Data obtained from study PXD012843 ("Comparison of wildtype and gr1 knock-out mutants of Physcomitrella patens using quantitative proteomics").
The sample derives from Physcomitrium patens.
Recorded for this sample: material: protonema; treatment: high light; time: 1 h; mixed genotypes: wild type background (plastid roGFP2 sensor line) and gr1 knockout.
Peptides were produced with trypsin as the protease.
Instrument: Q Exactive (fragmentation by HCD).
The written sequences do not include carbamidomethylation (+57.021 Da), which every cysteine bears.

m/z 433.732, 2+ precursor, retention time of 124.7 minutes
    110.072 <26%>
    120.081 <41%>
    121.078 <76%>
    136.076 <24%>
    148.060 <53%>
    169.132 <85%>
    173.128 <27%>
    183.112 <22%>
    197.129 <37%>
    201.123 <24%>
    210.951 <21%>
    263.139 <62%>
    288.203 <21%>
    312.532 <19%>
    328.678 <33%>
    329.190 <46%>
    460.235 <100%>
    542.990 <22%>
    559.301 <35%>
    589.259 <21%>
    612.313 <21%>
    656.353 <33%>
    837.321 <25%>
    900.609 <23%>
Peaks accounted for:
* 329.190 = y3
* 460.235 = y4
* 559.301 = y5
* 656.353 = y6
* 328.678 = y6(2+)
* 183.112 = a2
Proposed peptides:
  (pyro)-QVPVMGPR, almost certain, 99%
Modifications: cyclisation to pyroglutamate on the N-terminus; Formula: C38H63N11O10S; Monoisotopic mass: 865.4480 Da; Intensity explained: 30%; Protein: Uncharacterized protein (LOC112286609, A9SL09); Position in protein: 130-137; Precursor neutral mass: 865.449 Da; Order not fixed by the main ion series: Q1-V2, G6-R8